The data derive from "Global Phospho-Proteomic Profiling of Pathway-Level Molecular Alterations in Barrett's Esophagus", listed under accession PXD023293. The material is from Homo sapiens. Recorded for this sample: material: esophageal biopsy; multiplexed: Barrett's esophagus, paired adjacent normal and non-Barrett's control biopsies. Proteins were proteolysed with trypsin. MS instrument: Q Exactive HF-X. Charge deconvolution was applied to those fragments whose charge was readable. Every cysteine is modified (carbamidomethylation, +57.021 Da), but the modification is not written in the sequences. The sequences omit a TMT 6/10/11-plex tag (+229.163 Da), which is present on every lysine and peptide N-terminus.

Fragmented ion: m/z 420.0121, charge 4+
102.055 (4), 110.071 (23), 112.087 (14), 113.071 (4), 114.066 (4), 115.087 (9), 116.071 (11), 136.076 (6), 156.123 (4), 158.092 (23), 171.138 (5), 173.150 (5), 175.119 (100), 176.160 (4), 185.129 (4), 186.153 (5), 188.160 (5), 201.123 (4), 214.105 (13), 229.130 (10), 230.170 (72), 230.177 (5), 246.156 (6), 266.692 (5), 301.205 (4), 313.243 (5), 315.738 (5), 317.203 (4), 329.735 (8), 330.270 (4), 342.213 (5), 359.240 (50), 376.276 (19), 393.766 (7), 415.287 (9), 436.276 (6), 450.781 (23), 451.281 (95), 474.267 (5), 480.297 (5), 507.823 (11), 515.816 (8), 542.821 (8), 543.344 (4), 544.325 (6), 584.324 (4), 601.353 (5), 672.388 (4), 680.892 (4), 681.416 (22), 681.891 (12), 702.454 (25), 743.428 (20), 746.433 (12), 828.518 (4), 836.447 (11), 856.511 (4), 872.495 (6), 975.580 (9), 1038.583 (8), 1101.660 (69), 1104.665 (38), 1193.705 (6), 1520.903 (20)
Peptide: KDISENKR [90%]
Explained intensity: 27% | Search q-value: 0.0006 | From protein: Heat shock cognate 71 kDa protein (HSPA8, P11142) | Residues: 251-258 | Precursor neutral mass: 1676.019 Da | Stretches of unproven order: K1-D2, I3-N6
Ions assigned:
mz,ion
102.055,E immonium
112.087,R-NH3 immonium
158.092,y1-NH3
175.119,y1
230.170,whole tag
266.692,y2²⁺
702.454,b2
975.580,y6